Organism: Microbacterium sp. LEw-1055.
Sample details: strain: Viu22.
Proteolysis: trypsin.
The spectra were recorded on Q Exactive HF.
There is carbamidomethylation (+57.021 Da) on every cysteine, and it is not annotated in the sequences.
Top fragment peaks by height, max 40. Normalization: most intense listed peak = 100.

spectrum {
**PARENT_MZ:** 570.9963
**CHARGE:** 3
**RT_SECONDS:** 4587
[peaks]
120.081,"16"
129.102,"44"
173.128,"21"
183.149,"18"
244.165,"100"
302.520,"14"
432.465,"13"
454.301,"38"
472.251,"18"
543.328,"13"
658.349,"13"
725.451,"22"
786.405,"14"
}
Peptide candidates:
1. RVESVSQSLASLPIPK	0.90
Chemical formula: C75H131N21O24
Monoisotopic mass: 1709.9676 Da
Observed mass: 1709.967 Da
Stretches of unproven order: R1-S4, V5-S6, S8-L9, A10-L12, P13-I14, P15-K16
Ions assigned: {"b2-NH3++": 120.08, "y1-H2O+": 129.10, "y2+": 244.17, "y4+": 454.30, "b4+": 472.25, "b6+": 658.35, "y7+": 725.45, "b7+": 786.41}